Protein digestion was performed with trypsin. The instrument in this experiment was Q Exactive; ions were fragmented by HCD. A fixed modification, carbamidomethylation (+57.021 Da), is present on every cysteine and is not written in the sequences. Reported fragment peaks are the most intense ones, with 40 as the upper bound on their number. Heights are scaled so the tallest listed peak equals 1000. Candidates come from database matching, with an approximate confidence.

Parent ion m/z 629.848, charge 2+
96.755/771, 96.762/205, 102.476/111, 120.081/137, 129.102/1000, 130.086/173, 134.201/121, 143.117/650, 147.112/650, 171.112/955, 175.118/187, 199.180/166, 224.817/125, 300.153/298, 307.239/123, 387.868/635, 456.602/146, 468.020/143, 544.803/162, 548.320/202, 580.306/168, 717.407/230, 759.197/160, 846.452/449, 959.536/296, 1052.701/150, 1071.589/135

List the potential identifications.
VAELEEAEKIK
Posterior probability: 99%

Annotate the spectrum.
{"129.10": "y1-H2O", "130.09": "y1-NH3", "143.12": "a2", "147.11": "y1", "171.11": "b2", "300.15": "b3", "544.80": "y9(2+)", "580.31": "y10(2+)", "717.41": "y6", "846.45": "y7", "959.54": "y8"}